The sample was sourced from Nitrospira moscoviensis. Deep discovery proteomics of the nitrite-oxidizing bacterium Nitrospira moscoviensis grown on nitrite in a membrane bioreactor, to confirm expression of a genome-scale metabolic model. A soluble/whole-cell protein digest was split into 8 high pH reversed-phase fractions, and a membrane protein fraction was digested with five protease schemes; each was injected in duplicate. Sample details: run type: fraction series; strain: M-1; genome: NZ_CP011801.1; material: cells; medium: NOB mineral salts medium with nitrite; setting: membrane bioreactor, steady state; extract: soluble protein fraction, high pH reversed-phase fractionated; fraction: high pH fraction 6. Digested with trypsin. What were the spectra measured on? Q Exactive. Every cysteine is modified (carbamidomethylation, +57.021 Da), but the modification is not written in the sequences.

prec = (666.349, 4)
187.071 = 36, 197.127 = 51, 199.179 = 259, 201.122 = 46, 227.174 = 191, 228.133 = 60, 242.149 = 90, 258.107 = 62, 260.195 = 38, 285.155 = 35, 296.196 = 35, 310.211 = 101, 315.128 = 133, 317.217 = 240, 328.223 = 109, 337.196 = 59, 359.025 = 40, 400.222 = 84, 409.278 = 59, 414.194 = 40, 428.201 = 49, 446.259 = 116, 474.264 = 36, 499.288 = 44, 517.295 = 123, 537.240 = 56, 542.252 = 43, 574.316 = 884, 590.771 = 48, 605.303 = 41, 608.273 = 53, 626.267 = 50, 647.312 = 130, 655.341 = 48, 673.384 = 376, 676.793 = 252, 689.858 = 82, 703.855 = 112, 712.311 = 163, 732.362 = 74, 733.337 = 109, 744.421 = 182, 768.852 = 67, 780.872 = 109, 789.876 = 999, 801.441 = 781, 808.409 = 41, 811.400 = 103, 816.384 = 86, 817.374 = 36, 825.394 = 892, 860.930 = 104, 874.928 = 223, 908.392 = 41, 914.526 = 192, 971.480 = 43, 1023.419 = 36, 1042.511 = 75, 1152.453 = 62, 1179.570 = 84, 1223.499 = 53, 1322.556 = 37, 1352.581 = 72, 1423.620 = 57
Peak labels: 260.195 is y2; 317.217 is y3; 446.259 is y4; 517.295 is y5; 574.316 is y6; 673.384 is y7; 337.196 is y7++; 744.421 is y8; 801.441 is y9; 914.526 is y10; 227.174 is b2; 328.223 is b3; 808.409 is b7; 971.480 is b8; 1042.511 is b9; 1179.570 is b10; 647.312 is b12++; 703.855 is b13++; 732.362 is b14++; 789.876 is b15++; 825.394 is b16++; 874.928 is b17++; 499.288 is y5-H2O; 310.211 is b3-H2O; 409.278 is b4-H2O; 780.872 is b15-H2O++; 816.384 is b16-H2O++; 199.179 is a2; 187.071 is internal DA; 201.122 is internal TV; 228.133 is internal GGL; 242.149 is internal LGA; 258.107 is internal GAE; 285.155 is internal GGLG; 315.128 is internal GAEG
Assignment: ILTVEDHYAHGGLGDAVLGAVGAEGIK
Probability: 0.99
Modified residues: none
Chemical formula: C118H188N32O38
Monoisotopic mass: 2661.3762 Da
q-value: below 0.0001
Protein match: Transketolase (Tktl, A0A0K2GG43)
Order taken from the database: V4-H7, I26-K27